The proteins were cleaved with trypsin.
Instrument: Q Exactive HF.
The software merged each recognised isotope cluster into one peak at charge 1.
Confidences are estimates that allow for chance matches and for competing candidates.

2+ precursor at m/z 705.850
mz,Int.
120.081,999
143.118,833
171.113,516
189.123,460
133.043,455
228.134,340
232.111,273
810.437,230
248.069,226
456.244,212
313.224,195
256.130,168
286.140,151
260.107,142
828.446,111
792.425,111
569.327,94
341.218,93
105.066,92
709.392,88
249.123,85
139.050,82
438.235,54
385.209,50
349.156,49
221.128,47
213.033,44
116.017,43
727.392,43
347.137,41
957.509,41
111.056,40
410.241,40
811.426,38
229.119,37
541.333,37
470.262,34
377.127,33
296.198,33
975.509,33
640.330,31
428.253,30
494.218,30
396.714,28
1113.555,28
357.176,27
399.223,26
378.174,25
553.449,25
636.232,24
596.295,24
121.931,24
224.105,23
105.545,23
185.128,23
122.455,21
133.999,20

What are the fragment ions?
F immonium: 120.081
C(cam) immonium: 133.043
a_2+: 143.118
b_2+: 171.113
y_2+: 189.123
int. TF-CO: 221.128
b_3+: 228.134
int. ID: 229.119
int. C(cam)V-CO: 232.111
int. SC(cam): 248.069
int. TF: 249.123
int. C(cam)V: 260.107
int. GID: 286.140
a_4+: 313.224
b_4+: 341.218
int. SC(cam)V: 347.137
y_3+: 349.156
int. VGID: 385.209
int. GIDL: 399.223
a_5+: 428.253
b_5-H2O+: 438.235
b_5+: 456.244
a_6+: 541.333
b_6+: 569.327
b_8-H2O+: 709.392
b_8+: 727.392
b_9-H2O+: 810.437
b_9+: 828.446
b_10-H2O+: 957.509
b_10+: 975.509

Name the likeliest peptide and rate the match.
AVGIDLGTTFSC(cam)VA
Confidence: 0.99

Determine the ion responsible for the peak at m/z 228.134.
m/z 228.134 is assigned as b_3+, that is, the first 3 residues (AVG), charge 1+.